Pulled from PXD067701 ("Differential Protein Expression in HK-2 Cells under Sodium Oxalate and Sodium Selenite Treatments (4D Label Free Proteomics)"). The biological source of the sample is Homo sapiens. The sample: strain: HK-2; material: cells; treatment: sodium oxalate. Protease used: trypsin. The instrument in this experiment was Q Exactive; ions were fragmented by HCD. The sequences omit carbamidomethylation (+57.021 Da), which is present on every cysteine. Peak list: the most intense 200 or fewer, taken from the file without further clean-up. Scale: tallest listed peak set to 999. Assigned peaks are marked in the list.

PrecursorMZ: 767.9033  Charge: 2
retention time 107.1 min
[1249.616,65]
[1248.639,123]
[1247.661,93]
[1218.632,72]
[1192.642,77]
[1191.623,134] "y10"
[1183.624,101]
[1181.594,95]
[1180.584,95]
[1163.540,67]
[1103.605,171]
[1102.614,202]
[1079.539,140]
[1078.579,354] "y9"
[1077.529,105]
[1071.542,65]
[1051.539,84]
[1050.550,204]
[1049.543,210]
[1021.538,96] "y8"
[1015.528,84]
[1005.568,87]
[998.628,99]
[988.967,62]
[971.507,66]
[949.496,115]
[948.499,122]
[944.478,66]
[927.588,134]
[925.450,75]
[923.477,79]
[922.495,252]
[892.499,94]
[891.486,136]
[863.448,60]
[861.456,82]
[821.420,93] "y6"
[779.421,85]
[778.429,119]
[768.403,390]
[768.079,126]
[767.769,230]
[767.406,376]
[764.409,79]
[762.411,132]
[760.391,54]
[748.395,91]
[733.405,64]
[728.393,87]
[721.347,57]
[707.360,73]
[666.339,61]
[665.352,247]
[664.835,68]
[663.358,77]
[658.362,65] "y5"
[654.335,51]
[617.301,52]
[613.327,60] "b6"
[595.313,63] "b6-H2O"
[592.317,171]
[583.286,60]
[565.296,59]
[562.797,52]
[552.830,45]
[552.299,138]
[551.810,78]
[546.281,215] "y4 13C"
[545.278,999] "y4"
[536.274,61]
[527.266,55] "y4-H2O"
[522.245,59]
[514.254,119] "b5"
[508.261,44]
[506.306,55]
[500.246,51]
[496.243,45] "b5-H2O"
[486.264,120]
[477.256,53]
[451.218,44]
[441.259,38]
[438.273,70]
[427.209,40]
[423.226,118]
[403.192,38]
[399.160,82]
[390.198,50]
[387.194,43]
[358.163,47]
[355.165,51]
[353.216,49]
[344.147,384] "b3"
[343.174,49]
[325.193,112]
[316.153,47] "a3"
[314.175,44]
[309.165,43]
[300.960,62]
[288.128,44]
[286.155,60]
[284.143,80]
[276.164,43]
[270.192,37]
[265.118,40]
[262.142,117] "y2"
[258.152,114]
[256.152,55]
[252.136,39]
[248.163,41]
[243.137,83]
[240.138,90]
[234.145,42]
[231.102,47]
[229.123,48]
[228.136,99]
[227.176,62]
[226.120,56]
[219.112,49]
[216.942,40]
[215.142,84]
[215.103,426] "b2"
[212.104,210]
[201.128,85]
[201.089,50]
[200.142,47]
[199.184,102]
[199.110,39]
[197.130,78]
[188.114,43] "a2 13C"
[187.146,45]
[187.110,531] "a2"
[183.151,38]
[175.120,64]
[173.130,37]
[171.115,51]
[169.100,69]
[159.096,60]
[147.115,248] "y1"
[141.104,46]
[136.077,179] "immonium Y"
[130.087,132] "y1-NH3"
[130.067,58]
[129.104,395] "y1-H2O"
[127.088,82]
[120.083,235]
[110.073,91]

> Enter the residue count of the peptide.
The peptide has 13 residues.

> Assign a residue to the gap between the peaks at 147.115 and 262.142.
Gap 115.027: aspartate (D), residue mass 115.027.

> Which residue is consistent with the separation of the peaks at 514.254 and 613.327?
Here the gap is 99.073, a match for valine (V) with its residue mass of 99.068.

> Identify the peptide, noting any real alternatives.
{"DVELGVTYIPWDK": "99%"}

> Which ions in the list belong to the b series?
b2, b3, b5 and b6.